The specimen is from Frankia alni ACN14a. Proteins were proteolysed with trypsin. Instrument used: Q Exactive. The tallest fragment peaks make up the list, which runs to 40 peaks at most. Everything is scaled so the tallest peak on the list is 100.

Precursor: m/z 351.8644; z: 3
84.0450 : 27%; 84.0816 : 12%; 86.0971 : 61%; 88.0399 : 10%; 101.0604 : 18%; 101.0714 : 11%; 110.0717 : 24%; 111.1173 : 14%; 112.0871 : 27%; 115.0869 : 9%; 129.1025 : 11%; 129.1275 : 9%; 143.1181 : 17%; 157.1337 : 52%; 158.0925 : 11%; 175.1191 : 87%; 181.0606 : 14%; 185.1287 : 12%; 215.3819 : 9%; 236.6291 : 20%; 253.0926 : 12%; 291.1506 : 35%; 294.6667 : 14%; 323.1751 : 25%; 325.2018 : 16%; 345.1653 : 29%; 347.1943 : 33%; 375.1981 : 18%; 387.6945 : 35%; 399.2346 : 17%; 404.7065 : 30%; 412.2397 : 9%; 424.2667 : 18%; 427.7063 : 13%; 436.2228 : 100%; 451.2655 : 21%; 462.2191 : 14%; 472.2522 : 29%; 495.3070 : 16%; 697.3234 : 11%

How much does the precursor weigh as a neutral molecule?
The expression (m/z − 1.00728) × 3 evaluates to 1052.571 Da.

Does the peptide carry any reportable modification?
No, there is none to report.

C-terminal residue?
R, that is, arginine.

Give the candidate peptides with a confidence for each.
RPAVASPAER
Match confidence: 99%

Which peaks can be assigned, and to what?
84.0450 immonium E-H2O, 112.0871 immonium R-NH3, 158.0925 y1-NH3, 175.1191 y1, 236.6291 y4 2+, 325.2018 b3, 375.1981 y3, 424.2667 b4, 472.2522 y4, 495.3070 b5